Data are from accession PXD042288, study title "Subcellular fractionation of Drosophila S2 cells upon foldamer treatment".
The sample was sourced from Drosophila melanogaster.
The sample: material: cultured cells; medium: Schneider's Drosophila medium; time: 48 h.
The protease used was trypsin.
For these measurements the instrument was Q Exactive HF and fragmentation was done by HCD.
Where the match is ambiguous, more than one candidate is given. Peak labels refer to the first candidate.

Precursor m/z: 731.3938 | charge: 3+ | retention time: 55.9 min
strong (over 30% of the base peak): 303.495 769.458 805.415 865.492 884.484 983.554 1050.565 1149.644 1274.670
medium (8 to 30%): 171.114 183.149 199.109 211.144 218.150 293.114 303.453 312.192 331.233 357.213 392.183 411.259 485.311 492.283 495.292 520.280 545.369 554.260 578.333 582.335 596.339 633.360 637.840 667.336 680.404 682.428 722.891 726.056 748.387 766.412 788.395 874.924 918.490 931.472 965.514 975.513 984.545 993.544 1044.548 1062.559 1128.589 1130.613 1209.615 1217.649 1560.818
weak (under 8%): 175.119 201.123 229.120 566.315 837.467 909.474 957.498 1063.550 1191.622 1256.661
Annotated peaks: y(2) (218.150), y(3) (331.233), y(5) (545.369), y(6) (682.428), y(7) (769.458), y(8) (884.484), y(9) (983.554), y(9)^2+ (492.283), y(10) (1130.613), y(11) (1217.649), y(12) (1274.670), y(12)^2+ (637.840), y(14)^2+ (722.891), b(3) (357.213), b(4) (520.280), b(5) (633.360), b(6) (748.387), b(7) (805.415), b(8) (918.490), b(9) (975.513), b(10) (1062.559), b(11) (1209.615), b(16)^2+ (874.924), b(17)^2+ (931.472), y(2)-NH3 (201.123), y(12)-H2O (1256.661), y(17)-H2O^2+ (909.474), b(2)-NH3 (211.144), b(7)-NH3 (788.395), b(9)-H2O (957.498), b(10)-H2O (1044.548), b(11)-H2O (1191.622), internal GL (171.114), internal VE (229.120), internal EY (293.114), internal VEY (392.183)
Matches:
1) KVEYIN(deam)GLGSFVDSHTLLAK [99%]
Modifications: deamidation on N6; Calculated monoisotopic mass: 2191.1525 Da; Precursor error: +3.2 ppm; Intensity explained: 57%; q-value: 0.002; From protein: Thioredoxin reductase 1, mitochondrial (Trxr1, P91938); Location: 227-246; Measured neutral mass: 2191.160 Da; Stretches of unproven order: K1-E3, A19-K20